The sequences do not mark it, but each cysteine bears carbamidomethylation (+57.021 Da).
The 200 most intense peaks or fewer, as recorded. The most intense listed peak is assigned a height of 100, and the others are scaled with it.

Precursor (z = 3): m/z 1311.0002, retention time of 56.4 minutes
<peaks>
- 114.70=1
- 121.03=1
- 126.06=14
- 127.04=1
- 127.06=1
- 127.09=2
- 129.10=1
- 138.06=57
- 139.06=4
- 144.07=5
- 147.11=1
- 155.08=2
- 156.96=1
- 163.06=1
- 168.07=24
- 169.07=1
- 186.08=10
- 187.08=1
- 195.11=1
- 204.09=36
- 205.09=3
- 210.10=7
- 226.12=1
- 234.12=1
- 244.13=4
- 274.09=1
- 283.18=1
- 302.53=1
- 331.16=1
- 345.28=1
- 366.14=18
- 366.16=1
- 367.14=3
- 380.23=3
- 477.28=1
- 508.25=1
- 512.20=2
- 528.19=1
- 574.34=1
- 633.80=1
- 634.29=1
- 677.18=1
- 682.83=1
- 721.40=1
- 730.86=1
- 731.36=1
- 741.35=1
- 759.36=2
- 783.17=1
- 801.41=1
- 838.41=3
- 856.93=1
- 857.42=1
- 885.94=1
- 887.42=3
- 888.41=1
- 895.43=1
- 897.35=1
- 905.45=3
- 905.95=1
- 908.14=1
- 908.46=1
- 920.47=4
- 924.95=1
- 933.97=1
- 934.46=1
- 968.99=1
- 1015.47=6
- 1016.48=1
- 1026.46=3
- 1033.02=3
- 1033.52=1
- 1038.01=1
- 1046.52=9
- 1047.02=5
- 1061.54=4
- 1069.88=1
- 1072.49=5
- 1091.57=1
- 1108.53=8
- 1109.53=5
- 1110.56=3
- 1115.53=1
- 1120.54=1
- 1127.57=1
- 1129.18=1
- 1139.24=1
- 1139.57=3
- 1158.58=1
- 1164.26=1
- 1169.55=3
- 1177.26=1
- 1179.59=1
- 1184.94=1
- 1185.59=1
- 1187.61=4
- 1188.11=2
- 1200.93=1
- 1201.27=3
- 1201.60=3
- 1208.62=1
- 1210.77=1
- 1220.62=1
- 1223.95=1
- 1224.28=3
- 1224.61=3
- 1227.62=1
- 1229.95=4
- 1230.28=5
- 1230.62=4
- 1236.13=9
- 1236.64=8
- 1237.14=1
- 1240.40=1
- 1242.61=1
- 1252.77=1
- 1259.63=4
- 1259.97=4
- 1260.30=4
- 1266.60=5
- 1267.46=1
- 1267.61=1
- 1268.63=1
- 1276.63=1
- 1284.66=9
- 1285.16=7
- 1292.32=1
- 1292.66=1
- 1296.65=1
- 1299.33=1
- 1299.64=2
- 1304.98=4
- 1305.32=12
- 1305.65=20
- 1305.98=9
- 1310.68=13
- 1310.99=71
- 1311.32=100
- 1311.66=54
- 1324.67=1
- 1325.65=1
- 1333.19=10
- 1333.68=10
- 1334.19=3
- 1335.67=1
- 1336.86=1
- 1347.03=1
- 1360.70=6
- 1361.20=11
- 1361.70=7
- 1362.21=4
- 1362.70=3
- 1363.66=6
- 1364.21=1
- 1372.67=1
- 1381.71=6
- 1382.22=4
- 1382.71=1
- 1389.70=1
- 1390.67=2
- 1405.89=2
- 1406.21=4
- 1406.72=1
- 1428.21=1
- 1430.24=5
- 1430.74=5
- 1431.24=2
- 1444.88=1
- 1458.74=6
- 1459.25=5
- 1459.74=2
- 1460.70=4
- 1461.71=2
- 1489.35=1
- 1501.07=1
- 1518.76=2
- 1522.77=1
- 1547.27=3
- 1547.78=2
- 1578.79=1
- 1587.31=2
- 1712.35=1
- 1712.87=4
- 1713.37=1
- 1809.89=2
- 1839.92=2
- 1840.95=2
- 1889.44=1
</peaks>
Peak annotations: y2 = 244.13; y3 = 331.16; y7 = 741.35; y8 = 838.41; y9 = 895.43; y11 = 1120.54; y12 = 1276.63; y14 = 1390.67; y17 = 1712.87; y17^2 = 856.93; y18 = 1809.89; y18^2 = 905.45; y19^2 = 933.97; y21^2 = 1046.52; y22^2 = 1110.56; y24^2 = 1187.61; y25^2 = 1236.13; y26^2 = 1284.66; y27^2 = 1333.19; y28^2 = 1381.71; y29^2 = 1430.24; y30^2 = 1458.74; y31^2 = 1522.77; y35^2 = 1712.35; b2 = 155.08; b5 = 508.25; b8 = 759.36; b9 = 887.42; b10 = 1015.47; b11 = 1072.49; b12 = 1169.55; b13 = 1266.60; b13^2 = 633.80; b14 = 1363.66; b15 = 1460.70; b15^2 = 730.86; b19 = 1839.92; b19^2 = 920.47; b20^2 = 968.99; b21^2 = 1033.02; b22^2 = 1061.54; b24^2 = 1158.58; b27^2 = 1299.64; b32^2 = 1547.27; y2-H2O = 226.12; y12-NH3 = 1259.63; y14-H2O = 1372.67; y19-H2O^2 = 924.95; y21-NH3^2 = 1038.01; y25-NH3^2 = 1227.62; y27-NH3^2 = 1324.67; b3-H2O = 234.12; b33-NH3^2 = 1587.31; a2 = 127.09; a8 = 731.36; precursor-H2O^3 = 1304.98; precursor-NH3^3 = 1305.32; precursor^3 = 1310.99; internal-PP = 195.11; internal-PGK = 283.18; internal-PPGK = 380.23; internal-PPPGK = 477.28; internal-PPPPGK = 574.34; y17^2 M+1 = 857.42; b9 M+1 = 888.41; y18^2 M+1 = 905.95; b10 M+1 = 1016.48; b21^2 M+1 = 1033.52; y21^2 M+1 = 1047.02; y24^2 M+1 = 1188.11; y25^2 M+1 = 1236.64; y25^2 M+2 = 1237.14; b13 M+1 = 1267.61; y26^2 M+1 = 1285.16; precursor-NH3^3 M+1 = 1305.65; precursor-NH3^3 M+2 = 1305.98; precursor^3 M+1 = 1311.32; precursor^3 M+2 = 1311.66; y27^2 M+1 = 1333.68; y27^2 M+2 = 1334.19; y28^2 M+1 = 1382.22; y29^2 M+1 = 1430.74; y29^2 M+2 = 1431.24; y30^2 M+1 = 1459.25; y30^2 M+2 = 1459.74; b15 M+1 = 1461.71; b32^2 M+1 = 1547.78
Top hit: GPPQQGGHQQGPPPPPPGKPQGPPPQGGRPQGPPQGQSPQ
P(correct): 90%
Modifications: none
Molecular formula: C171H260N56O52
Error: +9.3 ppm
Backbone bonds with an ion: 27 of 39
Taxon: Homo sapiens
Measured neutral mass: 3929.979 Da
Order not shown by the fragments: G1-P2, P3-Q5, G6-H8, P17-G18, P25-Q26, P30-Q31, P34-Q37, P39-Q40

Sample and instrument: The analysed material came from Homo sapiens. Fragmentation technique: HCD.